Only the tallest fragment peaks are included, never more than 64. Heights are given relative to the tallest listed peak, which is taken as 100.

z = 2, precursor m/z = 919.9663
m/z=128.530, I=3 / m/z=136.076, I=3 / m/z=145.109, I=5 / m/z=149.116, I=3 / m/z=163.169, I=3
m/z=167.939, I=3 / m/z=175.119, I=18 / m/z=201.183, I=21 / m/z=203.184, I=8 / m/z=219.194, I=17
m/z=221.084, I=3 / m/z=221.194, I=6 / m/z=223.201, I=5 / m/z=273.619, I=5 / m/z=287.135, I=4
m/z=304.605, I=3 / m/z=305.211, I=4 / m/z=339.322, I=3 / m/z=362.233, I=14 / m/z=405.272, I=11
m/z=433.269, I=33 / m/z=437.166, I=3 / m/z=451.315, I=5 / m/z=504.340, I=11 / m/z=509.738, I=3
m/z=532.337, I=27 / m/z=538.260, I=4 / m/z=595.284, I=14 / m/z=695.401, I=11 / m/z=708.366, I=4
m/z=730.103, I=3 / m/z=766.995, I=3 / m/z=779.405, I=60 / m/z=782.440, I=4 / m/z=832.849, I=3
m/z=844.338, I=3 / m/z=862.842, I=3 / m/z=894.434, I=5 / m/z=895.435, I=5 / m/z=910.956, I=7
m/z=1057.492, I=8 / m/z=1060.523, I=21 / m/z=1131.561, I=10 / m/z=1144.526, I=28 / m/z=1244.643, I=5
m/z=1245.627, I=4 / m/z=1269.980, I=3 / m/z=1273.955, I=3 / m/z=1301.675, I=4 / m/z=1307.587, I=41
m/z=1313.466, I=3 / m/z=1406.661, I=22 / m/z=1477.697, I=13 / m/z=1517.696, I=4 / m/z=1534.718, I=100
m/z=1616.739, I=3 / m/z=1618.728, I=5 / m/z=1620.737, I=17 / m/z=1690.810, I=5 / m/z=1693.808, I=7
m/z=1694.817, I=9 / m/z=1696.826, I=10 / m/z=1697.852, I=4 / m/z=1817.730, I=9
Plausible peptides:
#1 [+304.2054]-GAVYSYDAIGSFER, 99%
Modified residues: an iTRAQ 8-plex tag on the N-terminus | Molecular formula: C76[13C]7H123N20[15N]O26 | Calculated mass: 1837.9153 Da | Precursor error: +1.5 ppm | Share of listed intensity explained: 57% | Bond coverage: 11 of 13 | Measured neutral mass: 1837.918 Da
What each peak is: 175.119 = y1 | 538.260 = y4 | 595.284 = y5 | 708.366 = y6 | 779.405 = y7 | 894.434 = y8 | 1057.492 = y9 | 1144.526 = y10 | 1307.587 = y11 | 1406.661 = y12 | 1477.697 = y13 | 362.233 = b1 | 433.269 = b2 | 532.337 = b3 | 695.401 = b4 | 782.440 = b5 | 1060.523 = b7 | 1131.561 = b8 | 1244.643 = b9 | 1301.675 = b10 | 287.135 = y2-NH3 | 405.272 = a2 | 504.340 = a3 | 910.956 = parent-H2O²⁺ | 437.166 = internal-SYDA | 136.076 = Y immonium | 305.211 = tag ion | 895.435 = y8 M+1 | 1245.627 = b9 M+1

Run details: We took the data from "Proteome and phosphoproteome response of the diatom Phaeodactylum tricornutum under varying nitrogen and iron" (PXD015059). The specimen is from Phaeodactylum tricornutum. The sample: material: cells; fraction: fraction 2. Acquisition instrument: LTQ Orbitrap Velos.